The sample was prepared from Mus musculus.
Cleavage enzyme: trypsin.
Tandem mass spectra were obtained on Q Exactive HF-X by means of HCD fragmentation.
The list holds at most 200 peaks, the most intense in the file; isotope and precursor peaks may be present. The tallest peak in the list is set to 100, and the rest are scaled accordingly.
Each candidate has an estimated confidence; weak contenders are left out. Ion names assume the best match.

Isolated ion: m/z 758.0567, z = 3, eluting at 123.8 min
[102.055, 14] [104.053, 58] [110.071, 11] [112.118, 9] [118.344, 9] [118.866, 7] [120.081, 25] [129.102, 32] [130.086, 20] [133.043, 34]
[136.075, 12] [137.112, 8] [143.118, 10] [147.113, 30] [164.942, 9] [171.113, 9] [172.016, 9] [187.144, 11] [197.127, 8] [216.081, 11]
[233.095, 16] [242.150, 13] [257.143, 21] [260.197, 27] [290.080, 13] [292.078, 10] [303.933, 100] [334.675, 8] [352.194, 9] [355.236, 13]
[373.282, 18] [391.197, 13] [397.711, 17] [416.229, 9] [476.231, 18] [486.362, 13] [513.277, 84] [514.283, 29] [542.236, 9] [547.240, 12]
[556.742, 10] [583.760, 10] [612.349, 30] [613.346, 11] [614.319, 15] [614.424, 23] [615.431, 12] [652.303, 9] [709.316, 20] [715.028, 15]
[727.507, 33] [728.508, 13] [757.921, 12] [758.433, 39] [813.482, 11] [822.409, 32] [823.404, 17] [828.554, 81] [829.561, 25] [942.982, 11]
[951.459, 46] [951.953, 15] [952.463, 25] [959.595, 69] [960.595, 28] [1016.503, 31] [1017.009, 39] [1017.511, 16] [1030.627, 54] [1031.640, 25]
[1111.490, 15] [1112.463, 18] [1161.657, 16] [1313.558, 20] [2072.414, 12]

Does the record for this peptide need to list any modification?
Yes. Mods: carbamidomethylation on C10.

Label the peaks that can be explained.
147.113 = y1 +K; 260.197 = y2 +L; 373.282 = y3 +L; 187.144 = y3²⁺; 486.362 = y4 +I; 614.424 = y5 +Q; 727.507 = y6 +I; 828.554 = y7 +T; 959.595 = y8 +M; 1030.627 = y9 +A; 1161.657 = y10 +M; 352.194 = b3 +TLH; 652.303 = b6 +QGD; 709.316 = b7 +G; 822.409 = b8 +L; 951.459 = b9 +E; 476.231 = b9²⁺; 1111.490 = b10 +C[Carbamidomethyl]; 1313.558 = b12 +MA; 129.102 = y1-H2O; 130.086 = y1-NH3; 197.127 = b2-H2O; 547.240 = b10-H2O²⁺; 143.118 = int(GL-CO); 171.113 = int(GL); 233.095 = int(MT); 242.150 = int(IQ); 290.080 = int(EC[Carbamidomethyl]); 292.078 = int(C[Carbamidomethyl]M); 355.236 = int(IQI); 102.055 = E immonium; 104.053 = M immonium; 110.071 = H immonium; 133.043 = C(cam) immonium; 615.431 = y5 iso1; 728.508 = y6 iso1; 829.561 = y7 iso1; 952.463 = b9 iso1; 960.595 = y8 iso1

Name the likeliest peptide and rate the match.
TLHQGDGLEC[Carbamidomethyl]MAMTIQILLK
Confidence: very high

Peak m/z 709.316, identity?
The ion b7 gives the peak at m/z 709.316; it corresponds to the first 7 residues (TLHQGDG), charge 1+.